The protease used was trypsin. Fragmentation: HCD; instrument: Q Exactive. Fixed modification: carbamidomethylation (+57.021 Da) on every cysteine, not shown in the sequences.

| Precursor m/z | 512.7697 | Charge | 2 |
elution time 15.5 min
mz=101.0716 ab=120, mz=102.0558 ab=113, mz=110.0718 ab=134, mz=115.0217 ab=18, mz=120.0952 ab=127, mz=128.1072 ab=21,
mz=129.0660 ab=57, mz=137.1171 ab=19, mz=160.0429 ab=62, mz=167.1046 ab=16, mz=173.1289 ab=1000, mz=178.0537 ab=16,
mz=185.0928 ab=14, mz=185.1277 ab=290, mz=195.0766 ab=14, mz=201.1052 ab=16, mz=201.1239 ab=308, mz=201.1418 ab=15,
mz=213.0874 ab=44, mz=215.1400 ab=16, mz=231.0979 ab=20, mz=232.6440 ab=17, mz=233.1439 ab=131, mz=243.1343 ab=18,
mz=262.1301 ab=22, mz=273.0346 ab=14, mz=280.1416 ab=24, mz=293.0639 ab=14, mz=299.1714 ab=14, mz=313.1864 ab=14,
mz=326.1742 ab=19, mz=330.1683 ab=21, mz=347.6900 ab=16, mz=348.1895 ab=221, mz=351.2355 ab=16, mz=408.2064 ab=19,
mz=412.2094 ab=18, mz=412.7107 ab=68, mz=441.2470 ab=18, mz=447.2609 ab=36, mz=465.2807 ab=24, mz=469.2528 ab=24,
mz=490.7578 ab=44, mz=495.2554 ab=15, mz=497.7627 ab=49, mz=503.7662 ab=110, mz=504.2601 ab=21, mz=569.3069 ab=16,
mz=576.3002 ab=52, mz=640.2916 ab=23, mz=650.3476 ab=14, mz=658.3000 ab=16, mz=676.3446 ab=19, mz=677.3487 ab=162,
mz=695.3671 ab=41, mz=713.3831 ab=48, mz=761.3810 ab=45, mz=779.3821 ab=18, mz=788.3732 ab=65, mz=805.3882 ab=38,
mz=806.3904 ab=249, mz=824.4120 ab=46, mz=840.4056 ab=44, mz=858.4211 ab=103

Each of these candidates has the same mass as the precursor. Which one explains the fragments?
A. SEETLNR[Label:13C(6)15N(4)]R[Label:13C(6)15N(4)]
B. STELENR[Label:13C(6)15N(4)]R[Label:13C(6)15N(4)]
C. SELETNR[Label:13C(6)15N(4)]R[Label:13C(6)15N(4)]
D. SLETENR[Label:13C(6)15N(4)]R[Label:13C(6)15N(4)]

D, sequence SLETENR[Label:13C(6)15N(4)]R[Label:13C(6)15N(4)].

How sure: confident, 99%
Annotation:
mz,ion
102.0558,imm(E)
173.1289,a2
185.1277,y1
201.1239,b2
213.0874,int ET-H2O
215.1400,int LE-CO
231.0979,int ET
243.1343,int LE
330.1683,b3
348.1895,y5++
351.2355,y2
412.7107,y6++
465.2807,y3
469.2528,y7++
503.7662,prec-H2O++
504.2601,prec-NH3++
695.3671,y5
824.4120,y6
840.4056,b7